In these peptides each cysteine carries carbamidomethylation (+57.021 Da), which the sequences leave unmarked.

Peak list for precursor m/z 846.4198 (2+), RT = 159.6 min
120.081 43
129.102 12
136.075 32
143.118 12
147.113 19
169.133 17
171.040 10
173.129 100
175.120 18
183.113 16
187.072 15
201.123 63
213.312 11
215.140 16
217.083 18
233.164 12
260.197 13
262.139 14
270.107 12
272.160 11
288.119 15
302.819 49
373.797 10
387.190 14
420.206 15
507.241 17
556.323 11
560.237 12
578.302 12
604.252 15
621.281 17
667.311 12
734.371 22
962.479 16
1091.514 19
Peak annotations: 129.102 (y1-H2O), 147.113 (y1), 173.129 (a2), 183.113 (b2-H2O), 187.072 (internal AD), 201.123 (b2), 215.140 (internal TL), 217.083 (internal DT), 262.139 (y2), 270.107 (internal ADT-H2O), 272.160 (b3), 288.119 (internal ADT), 387.190 (b4), 420.206 (y4), 507.241 (y5), 604.252 (y6-NH3), 621.281 (y6), 734.371 (y7), 962.479 (y9), 1091.514 (y10)
Top hit: SLADTLEEVLNSSADK
Posterior probability: 99%
PTMs: none; Monoisotopic mass: 1690.8261 Da; Error: -0.6 ppm; Explained intensity: 62%; Bonds covered: 11 of 15; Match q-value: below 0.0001; Species: Proteus mirabilis; Precursor neutral mass: 1690.825 Da

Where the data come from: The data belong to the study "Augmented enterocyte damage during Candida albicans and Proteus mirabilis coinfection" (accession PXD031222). Organisms in this study: Candida albicans and Proteus mirabilis HI4320. Experimental condition: strain: HI4320; medium: KBM cell culture medium; treatment: none (unconditioned medium); time: 5 h. The peptides come from proteins digested with trypsin. MS/MS acquired on Q Exactive HF.